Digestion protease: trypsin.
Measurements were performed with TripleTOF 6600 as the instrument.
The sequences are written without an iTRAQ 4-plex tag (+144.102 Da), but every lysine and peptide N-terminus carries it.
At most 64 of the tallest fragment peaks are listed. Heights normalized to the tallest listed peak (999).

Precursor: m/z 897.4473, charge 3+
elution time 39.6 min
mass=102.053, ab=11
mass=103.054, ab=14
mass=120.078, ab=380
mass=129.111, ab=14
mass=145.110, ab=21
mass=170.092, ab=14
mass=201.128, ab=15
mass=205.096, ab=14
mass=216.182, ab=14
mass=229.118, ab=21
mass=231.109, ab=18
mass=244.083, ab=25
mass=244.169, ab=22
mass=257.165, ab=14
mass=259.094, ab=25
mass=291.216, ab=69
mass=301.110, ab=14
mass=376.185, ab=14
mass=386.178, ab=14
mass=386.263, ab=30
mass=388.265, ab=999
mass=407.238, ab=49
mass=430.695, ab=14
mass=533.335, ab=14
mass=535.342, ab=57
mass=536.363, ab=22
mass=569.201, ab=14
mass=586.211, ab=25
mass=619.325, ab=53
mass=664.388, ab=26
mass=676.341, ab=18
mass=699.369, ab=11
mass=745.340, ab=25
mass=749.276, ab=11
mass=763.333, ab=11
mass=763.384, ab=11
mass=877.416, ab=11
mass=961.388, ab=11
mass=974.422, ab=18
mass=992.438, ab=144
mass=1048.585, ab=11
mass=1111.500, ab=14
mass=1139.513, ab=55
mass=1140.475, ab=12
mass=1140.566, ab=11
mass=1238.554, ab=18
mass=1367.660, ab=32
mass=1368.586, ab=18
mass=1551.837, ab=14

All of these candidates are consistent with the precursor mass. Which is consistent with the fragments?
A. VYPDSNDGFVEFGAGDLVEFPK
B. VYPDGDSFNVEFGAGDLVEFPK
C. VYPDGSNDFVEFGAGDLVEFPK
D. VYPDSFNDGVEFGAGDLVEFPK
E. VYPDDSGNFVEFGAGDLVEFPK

Answer: C

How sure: confident, 99%
Peak identities:
291.216,y1
388.265,y2
535.342,y3
664.388,y4
1048.585,y8
1551.837,y13
244.169,b1
407.238,b2
619.325,b4
676.341,b5
763.384,b6
877.416,b7
992.438,b8
1139.513,b9
1238.554,b10
1367.660,b11
745.340,b6-H2O
974.422,b8-H2O
216.182,a1
201.128,int VE-CO
205.096,int FG
229.118,int VE
301.110,int GAGD
376.185,int FVE
586.211,int PDGSND
102.053,imm. E
145.110,cleaved tag